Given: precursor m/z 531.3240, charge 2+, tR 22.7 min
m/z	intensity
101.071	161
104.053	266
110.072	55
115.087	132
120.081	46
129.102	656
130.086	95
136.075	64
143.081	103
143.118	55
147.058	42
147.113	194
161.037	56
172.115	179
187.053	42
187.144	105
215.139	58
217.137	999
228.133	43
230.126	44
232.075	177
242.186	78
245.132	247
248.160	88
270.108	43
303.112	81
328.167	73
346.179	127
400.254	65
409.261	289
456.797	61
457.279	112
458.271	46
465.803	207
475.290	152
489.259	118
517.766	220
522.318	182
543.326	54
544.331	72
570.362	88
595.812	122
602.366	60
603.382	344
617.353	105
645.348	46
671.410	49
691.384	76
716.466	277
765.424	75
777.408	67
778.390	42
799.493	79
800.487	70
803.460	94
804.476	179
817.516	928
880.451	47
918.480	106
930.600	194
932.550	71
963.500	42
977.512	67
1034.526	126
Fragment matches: {"y1 +K": 147.113, "y2 +T": 248.160, "y4 +NL": 475.290, "y5 +K": 603.382, "y6 +I": 716.466, "y7 +T": 817.516, "y7++": 409.261, "y8 +L": 930.600, "y8++": 465.803, "b2 +ML": 245.132, "b3 +T": 346.179, "b8++": 458.271, "y1-H2O": 129.102, "y1-NH3": 130.086, "y4-H2O": 457.279, "y7-NH3": 800.487, "y7-H2O++": 400.254, "y8-H2O++": 456.797, "b3-H2O": 328.167, "a2": 217.137, "p-H2O++": 522.318, "internal-LT-CO": 187.144, "internal-LT": 215.139, "internal-NL": 228.133, "internal-IK": 242.186, "imm(M)": 104.053}
Best match: MLTIKNLTK
Estimated confidence: confident, 99%
Mass error: +1.9 ppm | Intensity explained: 64% | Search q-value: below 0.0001 | Protein: ABC transporter related (Amuc_0996, B2UQT9) | Species: Akkermansia muciniphila | Observed mass: 1060.633 Da | Residues whose order the peaks leave open: N6-L7

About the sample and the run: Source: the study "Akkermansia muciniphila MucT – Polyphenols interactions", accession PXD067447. Material from Akkermansia muciniphila ATCC BAA-835 was analysed. Sample conditions: strain: MucT (ATCC BAA-835); material: cells; medium: basal medium; treatment: vehicle control; time: 12 h. The peptides come from proteins digested with trypsin. Mass spectrometer Orbitrap Exploris 480, fragmentation HCD.